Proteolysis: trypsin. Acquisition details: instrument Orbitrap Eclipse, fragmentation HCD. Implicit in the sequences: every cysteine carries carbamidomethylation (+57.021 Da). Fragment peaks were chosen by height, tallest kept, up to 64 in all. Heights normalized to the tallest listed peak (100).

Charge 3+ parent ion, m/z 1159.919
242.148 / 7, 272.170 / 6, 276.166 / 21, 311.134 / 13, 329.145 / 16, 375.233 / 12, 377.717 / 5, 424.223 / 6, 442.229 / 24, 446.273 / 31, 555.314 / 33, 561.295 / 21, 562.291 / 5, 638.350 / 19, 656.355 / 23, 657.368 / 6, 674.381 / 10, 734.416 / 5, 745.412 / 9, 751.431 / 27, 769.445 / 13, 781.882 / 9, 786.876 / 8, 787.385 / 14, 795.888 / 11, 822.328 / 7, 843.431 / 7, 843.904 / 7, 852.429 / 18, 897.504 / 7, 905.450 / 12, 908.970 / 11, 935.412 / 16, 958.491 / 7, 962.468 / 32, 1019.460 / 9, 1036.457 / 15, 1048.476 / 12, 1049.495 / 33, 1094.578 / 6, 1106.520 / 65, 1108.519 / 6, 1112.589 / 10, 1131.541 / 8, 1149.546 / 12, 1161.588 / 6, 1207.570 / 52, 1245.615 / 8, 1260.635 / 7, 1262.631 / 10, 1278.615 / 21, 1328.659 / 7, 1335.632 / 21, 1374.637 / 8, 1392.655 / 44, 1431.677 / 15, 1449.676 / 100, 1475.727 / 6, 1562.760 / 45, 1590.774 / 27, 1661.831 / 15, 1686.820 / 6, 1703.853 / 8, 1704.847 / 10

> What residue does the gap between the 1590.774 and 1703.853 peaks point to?
The step is 113.079; leucine or isoleucine (L/I) has residue mass 113.084 and matches it.

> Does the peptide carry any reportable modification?
No modification to report.

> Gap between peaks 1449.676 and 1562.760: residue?
Peak-to-peak difference 113.084; matches leucine or isoleucine (L/I), residue mass 113.084.

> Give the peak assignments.
242.148 internal-QL; 276.166 y2; 311.134 b3-18; 329.145 b3; 375.233 y3; 424.223 b4-18; 442.229 b4; 446.273 y4; 555.314 b5; 561.295 y5; 638.350 b6-18; 656.355 b6; 674.381 y6; 745.412 y7; 751.431 b7-18; 769.445 b7; 781.882 y17(2+); 897.504 b8; 905.450 y8; 962.468 y9; 1049.495 y10; 1094.578 b10-18; 1106.520 y11; 1112.589 b10; 1131.541 y23-17(2+); 1207.570 y12; 1278.615 y13; 1328.659 b12; 1335.632 y14; 1374.637 y15-18; 1392.655 y15; 1431.677 y16-18; 1449.676 y16; 1475.727 b13; 1562.760 y17; 1590.774 b14; 1661.831 y18; 1686.820 b15-17; 1703.853 b15; 1704.847 b15 isotope

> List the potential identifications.
EAQLLTLQNTSEFDILVIGGGATGSGCALDAVTR
Certainty: very strong, 99%

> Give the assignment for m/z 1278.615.
m/z 1278.615 is labelled y13, which refers to the last 13 residues (ATGSGCALDAVTR), charge 1+.

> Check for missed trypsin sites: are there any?
None.

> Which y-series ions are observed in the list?
y2, y3, y4, y5, y6, y7, y8, y9, y10, y11, y12, y13, y14, y15, y16, y17 and y18.

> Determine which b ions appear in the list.
b3, b4, b5, b6, b7, b8, b10, b12, b13, b14 and b15.